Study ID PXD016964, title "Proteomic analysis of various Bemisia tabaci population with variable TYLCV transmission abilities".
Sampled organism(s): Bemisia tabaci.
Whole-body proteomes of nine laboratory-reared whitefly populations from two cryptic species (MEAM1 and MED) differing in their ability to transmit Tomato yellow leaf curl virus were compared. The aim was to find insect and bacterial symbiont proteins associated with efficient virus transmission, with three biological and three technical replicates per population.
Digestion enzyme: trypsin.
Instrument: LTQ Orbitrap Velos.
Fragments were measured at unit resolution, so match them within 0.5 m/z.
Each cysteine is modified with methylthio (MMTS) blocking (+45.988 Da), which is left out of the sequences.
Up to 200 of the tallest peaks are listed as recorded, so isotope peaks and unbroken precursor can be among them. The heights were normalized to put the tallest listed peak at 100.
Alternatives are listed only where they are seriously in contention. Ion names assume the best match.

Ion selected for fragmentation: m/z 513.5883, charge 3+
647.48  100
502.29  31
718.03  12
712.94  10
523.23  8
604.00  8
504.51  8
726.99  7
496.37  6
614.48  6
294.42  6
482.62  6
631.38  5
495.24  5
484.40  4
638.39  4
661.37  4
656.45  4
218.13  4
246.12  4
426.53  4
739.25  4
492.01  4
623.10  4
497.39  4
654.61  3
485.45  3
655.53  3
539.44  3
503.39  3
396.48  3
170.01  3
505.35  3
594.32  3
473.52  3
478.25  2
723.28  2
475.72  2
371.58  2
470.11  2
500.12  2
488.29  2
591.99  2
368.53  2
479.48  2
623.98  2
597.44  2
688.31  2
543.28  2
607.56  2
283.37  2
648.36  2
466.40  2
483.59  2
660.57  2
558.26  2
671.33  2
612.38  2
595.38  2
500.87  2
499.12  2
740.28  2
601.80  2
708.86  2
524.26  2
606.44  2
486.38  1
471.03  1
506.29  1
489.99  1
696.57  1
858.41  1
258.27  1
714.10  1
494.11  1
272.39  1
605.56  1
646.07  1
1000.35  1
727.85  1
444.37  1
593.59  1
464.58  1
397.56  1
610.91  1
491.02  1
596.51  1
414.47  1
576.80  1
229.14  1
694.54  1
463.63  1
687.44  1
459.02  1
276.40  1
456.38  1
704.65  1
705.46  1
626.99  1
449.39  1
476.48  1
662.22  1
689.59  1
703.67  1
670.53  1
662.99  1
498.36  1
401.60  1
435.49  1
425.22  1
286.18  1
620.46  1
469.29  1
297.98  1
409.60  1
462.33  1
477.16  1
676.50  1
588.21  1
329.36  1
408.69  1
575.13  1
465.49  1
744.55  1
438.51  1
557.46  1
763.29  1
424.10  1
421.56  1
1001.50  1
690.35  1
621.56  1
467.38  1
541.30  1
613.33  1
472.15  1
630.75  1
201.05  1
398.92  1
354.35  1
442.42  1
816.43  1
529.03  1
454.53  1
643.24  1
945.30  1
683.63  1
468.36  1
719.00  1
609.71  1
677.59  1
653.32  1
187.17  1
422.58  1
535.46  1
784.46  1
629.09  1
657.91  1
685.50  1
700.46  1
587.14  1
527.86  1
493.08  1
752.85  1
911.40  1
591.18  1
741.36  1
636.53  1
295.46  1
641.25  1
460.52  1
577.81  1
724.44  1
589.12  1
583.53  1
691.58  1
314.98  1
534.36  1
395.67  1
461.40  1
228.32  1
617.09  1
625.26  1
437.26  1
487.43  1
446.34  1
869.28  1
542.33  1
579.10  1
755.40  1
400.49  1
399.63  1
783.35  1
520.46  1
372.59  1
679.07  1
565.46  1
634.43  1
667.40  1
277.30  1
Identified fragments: y12²⁺ 647.48; y13²⁺ 712.94; y5 523.23; y11²⁺ 604.00; a2 218.13; b2 246.12; y10²⁺ 539.44; y6 594.32; y7 723.28; y5+i 524.26; y7+i 724.44
Peptide candidates:
* NMSEILKEAGGDFK, 0.99
Modified residues: none | Elemental formula: C66H107N17O23S | Precursor mass error: -1.0 ppm | Intensity explained: 32% | Bond coverage: 7 of 13 | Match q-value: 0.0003